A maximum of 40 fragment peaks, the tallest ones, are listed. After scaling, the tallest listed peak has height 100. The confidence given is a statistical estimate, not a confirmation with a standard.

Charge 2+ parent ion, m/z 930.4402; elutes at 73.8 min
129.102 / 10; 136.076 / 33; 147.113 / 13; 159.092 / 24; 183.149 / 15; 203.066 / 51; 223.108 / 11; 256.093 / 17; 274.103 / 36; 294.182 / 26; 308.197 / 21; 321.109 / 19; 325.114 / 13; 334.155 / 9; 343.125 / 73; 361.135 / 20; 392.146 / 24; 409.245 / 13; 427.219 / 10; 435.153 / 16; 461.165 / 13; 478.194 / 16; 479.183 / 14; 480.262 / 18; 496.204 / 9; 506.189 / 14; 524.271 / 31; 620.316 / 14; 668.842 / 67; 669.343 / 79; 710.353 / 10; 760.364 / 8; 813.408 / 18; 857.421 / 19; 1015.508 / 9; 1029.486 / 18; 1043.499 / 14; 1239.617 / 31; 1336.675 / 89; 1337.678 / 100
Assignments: 147.11 is y1; 294.18 is y2; 480.26 is y3; 813.41 is y5; 1029.49 is y7; 1239.62 is y9; 620.32 is y9++; 1336.68 is y10; 668.84 is y10++; 203.07 is b2; 274.10 is b3; 361.14 is b4; 129.10 is y1-H2O; 256.09 is b3-H2O; 343.13 is b4-H2O; 506.19 is b5-H2O; 308.20 is PPI internal; 334.16 is WF internal; 409.25 is PPIT internal; 427.22 is PITD internal; 524.27 is PPITD internal; 710.35 is PPITDW internal; 760.36 is PITDWF internal; 136.08 is imm Y; 159.09 is imm W; 669.34 is y10++ M+1; 1337.68 is y10 M+1
First choice: SDASYPPITDWFWFK [0.99]
Mods: none; Formula: C92H118N18O24; Calculated mass: 1858.8566 Da; Error: +4.9 ppm; Backbone bonds with an ion: 10 of 14; Species: Mus musculus; Neutral mass: 1858.866 Da; Residues the ladder does not order: S1-D2, P7-I8, T9-D10, W11-F12

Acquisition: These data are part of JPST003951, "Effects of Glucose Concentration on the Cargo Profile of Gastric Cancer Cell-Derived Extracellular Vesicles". Sample from Mus musculus. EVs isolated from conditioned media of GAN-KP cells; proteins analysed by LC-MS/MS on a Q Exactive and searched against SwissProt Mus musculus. Digestion of the proteins employed trypsin. The instrument used was Q Exactive.